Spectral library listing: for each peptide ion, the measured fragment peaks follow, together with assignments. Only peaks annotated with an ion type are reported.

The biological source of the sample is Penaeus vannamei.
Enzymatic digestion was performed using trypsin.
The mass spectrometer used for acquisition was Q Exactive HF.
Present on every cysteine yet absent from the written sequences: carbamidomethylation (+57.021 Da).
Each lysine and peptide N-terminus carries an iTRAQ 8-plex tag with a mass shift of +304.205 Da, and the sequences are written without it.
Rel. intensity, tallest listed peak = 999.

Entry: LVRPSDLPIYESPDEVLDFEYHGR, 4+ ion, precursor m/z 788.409
* 136.076=999 imm Y
* 648.402=895 b(9)^2
* 923.399=540 y(7)
* 794.455=504 b(11)^2
* 1036.483=488 y(8)
* 591.859=445 b(8)^2
* 515.234=402 y(4)-17
* 342.129=391 int PDE
* 543.332=389 b(7)^2
* 837.973=380 b(12)^2
* 729.934=303 b(10)^2
* 532.262=250 y(4)
* 486.790=224 b(6)^2
* 369.198=180 y(3)
* 110.072=178 imm H
* 406.197=163 int IYE
* 944.517=159 b(14)^2 13C
* 102.055=159 imm E
* 232.140=157 y(2)
* 418.292=148 b(1)
* 661.305=146 y(5)
* 972.585=145 b(6)
* 175.119=132 y(1)
* 1008.530=129 b(15)^2
* 944.014=125 b(14)^2
* 300.119=125 int PSD
* 1085.659=125 b(7)
* 828.975=108 b(12)-18^2
* 429.160=106 int ESPD
* 1135.541=95 y(9)
* 314.134=92 int ESP
* 1476.680=88 y(12)
* 441.200=83 int PDEV
* 1295.808=80 b(9)
* 518.744=75 y(8)^2
* 404.689=74 y(6)^2
* 380.143=69 int YES
Certainty: very strong

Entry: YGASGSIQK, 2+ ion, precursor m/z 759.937
* 451.314=999 y(1)
* 468.272=839 b(1)
* 1051.605=376 y(8)
* 440.280=342 a(1)
* 596.327=292 b(3)
* 525.293=280 b(2)
* 827.414=266 b(6)
* 923.526=242 y(6)
* 809.402=217 b(6)-18
* 1068.562=214 b(8)
* 751.425=207 parent-17^2
* 579.373=176 y(2)
* 568.334=169 a(3)
* 683.362=167 b(4)
* 940.506=162 b(7)
* 836.514=157 y(5)
* 562.342=151 y(2)-17
* 740.385=121 b(5)
* 101.071=108 imm Q
* 136.075=98 imm Y
* 922.483=98 b(7)-18
* 912.500=94 a(7)
Certainty: very strong

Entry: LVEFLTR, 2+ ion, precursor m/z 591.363
* 418.294=999 b(1)
* 764.430=921 y(6)
* 175.119=748 y(1)
* 536.319=486 y(4)
* 646.405=469 b(3)
* 665.361=433 y(5)
* 259.140=295 y(2)-17
* 793.474=286 b(4)
* 517.364=243 b(2)
* 102.055=196 imm E
* 906.555=142 b(5)
* 158.093=137 y(1)-17
* 519.296=98 y(4)-17
* 389.250=95 y(3)
* 276.167=94 y(2)
* 582.357=79 parent-18^2
* 372.226=72 y(3)-17
* 112.087=70 imm R-17
Certainty: very strong

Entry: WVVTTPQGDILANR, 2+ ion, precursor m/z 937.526
* 491.288=999 b(1)
* 175.119=788 y(1)
* 586.366=708 y(5)
* 983.523=612 y(9)
* 1185.618=515 y(11)
* 1383.758=499 y(13)
* 590.357=492 b(2)
* 1284.690=467 y(12)
* 463.292=428 a(1)
* 689.426=268 b(3)
* 1084.573=181 y(10)
* 158.091=123 y(1)-17
* 473.274=120 y(4)
* 1288.660=85 b(9)
* 272.131=76 y(2)-17
* 360.196=73 y(3)
* 159.090=64 imm W
Certainty: very strong